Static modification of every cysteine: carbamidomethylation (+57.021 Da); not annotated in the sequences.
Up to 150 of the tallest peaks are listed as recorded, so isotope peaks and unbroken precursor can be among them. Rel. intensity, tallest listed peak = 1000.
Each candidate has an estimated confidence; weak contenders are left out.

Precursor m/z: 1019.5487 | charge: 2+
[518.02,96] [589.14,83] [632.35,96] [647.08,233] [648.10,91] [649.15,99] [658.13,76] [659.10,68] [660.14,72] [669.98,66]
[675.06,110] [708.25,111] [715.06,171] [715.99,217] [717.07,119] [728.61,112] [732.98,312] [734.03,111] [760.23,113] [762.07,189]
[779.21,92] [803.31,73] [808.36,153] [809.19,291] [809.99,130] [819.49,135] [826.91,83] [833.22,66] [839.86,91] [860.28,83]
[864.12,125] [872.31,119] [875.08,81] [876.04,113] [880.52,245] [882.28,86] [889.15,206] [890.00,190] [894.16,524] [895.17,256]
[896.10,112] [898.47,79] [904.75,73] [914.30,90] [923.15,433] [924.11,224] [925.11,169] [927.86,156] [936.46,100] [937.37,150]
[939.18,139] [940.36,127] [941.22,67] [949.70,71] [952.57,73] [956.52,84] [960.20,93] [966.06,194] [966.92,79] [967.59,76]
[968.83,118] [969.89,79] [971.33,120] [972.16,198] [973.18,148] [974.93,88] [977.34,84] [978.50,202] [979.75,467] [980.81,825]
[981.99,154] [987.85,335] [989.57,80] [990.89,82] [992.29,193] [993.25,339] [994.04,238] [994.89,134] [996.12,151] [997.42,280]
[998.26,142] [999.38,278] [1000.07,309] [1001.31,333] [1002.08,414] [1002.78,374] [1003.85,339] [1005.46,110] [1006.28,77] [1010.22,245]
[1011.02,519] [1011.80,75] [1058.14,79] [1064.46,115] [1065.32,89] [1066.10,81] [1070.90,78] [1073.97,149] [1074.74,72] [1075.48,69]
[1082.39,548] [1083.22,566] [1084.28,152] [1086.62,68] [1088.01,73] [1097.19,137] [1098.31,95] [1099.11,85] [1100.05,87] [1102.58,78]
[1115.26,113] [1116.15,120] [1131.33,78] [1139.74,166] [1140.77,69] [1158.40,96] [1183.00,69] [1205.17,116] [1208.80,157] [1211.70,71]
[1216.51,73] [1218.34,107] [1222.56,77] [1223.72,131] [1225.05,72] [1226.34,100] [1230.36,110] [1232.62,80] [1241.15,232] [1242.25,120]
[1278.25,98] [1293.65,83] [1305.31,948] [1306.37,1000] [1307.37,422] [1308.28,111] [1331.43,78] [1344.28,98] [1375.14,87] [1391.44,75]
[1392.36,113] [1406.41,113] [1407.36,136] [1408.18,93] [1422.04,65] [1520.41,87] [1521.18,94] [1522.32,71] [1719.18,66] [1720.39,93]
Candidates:
  LFQENTPSVVYITNLATK | secure
Molecular formula: C93H148N22O29 | Error: +2.3 ppm | Explained intensity: 17% | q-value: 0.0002 | Precursor neutral mass: 2037.083 Da | Residues whose order the peaks leave open: L1-E4, P7-V10, T13-K18
Annotation: {"518.02": "b4", "647.08": "y6", "648.10": "y6 M+1", "715.06": "b6-H2O", "715.99": "b6-NH3", "717.07": "b6-NH3 M+1", "732.98": "b6", "734.03": "b6 M+1", "760.23": "y7", "889.15": "a8 or y16(2+)", "923.15": "y8", "924.11": "y8 M+1", "1010.22": "p-H2O(2+)", "1097.19": "b10-H2O", "1115.26": "b10", "1278.25": "b11", "1305.31": "y12", "1391.44": "b12", "1406.41": "y13", "1520.41": "y14"}

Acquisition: Proteins were digested with trypsin. For these spectra the fragmentation method was CID. Fragments were measured at unit resolution, so match them within 0.5 m/z.